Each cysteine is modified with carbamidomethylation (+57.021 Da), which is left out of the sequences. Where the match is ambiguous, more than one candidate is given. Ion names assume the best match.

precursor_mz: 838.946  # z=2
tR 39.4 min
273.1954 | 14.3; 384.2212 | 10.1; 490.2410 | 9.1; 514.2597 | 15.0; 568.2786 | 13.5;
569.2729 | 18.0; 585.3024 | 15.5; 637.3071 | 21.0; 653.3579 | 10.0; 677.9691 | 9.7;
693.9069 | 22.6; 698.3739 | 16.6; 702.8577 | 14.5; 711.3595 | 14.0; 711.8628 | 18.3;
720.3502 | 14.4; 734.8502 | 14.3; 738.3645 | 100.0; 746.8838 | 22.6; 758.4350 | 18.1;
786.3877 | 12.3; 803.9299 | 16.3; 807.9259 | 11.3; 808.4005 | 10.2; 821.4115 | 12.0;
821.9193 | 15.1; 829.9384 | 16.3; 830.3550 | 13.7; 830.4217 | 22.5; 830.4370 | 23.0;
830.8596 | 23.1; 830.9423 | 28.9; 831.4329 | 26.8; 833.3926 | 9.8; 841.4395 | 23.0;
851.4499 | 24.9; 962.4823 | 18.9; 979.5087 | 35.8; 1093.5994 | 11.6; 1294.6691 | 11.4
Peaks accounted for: y6 = 738.3645; y8 = 979.5087; precursor-NH3^2+ isotope = 830.9423; y7 = 851.4499; precursor-NH3^2+ = 830.4370; y13^2+ = 746.8838; y5 = 637.3071; y8-NH3 = 962.4823; y12^2+ isotope = 711.8628; b7 = 698.3739; precursor-H2O^2+ = 829.9384; b6 = 585.3024; y12-NH3^2+ = 702.8577; y6-H2O = 720.3502; y12^2+ = 711.3595; b6-NH3 = 568.2786; b4 = 384.2212; y4 = 490.2410
Best match: ALAQSNIQITFDDLK (prob. 99%)
Formula: C74H121N19O25
Share of listed intensity explained: 55%
Bonds covered: 9 of 14
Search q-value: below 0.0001
Measured neutral mass: 1675.877 Da

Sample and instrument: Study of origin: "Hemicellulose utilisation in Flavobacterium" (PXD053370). The sample is from Flavobacterium sp. F52. The sample: strain: DSM2064 (UW101); material: whole cells; medium: minimal A medium with xyloglucan. Protease used: trypsin. Data were collected on Orbitrap Fusion.